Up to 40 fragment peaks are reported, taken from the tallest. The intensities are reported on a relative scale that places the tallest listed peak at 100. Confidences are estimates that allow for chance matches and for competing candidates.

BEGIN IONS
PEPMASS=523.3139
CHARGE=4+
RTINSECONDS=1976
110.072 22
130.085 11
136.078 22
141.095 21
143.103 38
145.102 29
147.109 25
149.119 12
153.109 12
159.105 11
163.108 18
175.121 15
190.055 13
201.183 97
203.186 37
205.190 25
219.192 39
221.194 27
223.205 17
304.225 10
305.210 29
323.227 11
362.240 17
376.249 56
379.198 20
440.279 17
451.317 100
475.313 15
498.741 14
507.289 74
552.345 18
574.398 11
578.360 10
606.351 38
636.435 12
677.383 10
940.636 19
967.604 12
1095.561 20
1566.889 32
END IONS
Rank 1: (itraq8)-AMVASGSELGK(itraq8)K(itraq8)
Probability: 0.99
Modifications: an iTRAQ 8-plex tag on the N-terminus, an iTRAQ 8-plex tag on K11 and an iTRAQ 8-plex tag on K12; Monoisotopic mass: 2089.2333 Da; Matched intensity: 32%; Backbone bonds with an ion: 5 of 11; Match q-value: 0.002; From protein: Adenylate kinase 2, mitochondrial (AK2, P54819); Residues: 52-63; Neutral mass: 2089.226 Da; Residues whose order the peaks leave open: A4-L9, G10-K11
Fragment matches:
  451.317 y1
  507.289 b2
  376.249 b1
  606.351 b3
  305.210 cleaved tag
  940.636 y3
  578.360 a3

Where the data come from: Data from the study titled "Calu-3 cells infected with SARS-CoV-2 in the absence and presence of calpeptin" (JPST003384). Material from Homo sapiens was analysed. Sample conditions: strain: Calu-3; material: cells. Peptides were generated by digestion with trypsin. Instrument used: TripleTOF 5600.